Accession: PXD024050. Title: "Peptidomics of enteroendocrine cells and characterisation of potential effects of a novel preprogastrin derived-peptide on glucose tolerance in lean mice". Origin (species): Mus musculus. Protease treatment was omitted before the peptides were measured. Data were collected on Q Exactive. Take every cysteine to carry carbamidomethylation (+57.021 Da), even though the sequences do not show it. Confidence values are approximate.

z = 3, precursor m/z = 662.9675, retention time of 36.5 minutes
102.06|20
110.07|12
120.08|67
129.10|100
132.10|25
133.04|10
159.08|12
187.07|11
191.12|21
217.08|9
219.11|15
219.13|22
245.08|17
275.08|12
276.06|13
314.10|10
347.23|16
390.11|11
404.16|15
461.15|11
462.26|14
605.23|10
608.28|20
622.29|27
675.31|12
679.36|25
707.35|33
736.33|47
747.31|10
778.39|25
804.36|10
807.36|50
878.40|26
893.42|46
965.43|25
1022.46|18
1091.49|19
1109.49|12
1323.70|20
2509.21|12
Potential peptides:
  FAKTCVADESAANCDKSL	0.99
Formula: C81H131N23O31S2
Theoretical neutral mass: 1985.8823 Da
Precursor mass error: -0.8 ppm
Source protein: Albumin (Alb, P07724)
Measured neutral mass: 1985.881 Da
Order not fixed by the main ion series: F1-A2, K3-C5
Explained peaks: [(102.06, "imm(E)"), (120.08, "imm(F)"), (132.10, "y1"), (133.04, "imm(C(cam))"), (159.08, "SA internal"), (187.07, "AD internal"), (191.12, "a2"), (217.08, "ES internal"), (219.11, "b2"), (219.13, "y2"), (245.08, "DE internal"), (275.08, "NC internal"), (276.06, "CD internal"), (347.23, "y3"), (390.11, "NCD internal"), (461.15, "ANCD internal"), (462.26, "y4"), (608.28, "b5"), (622.29, "y5"), (679.36, "a6"), (707.35, "b6"), (736.33, "y6"), (778.39, "b7"), (807.36, "y7"), (878.40, "y8"), (893.42, "b8"), (965.43, "y9"), (1022.46, "b9"), (1091.49, "b10-H2O"), (1109.49, "b10")]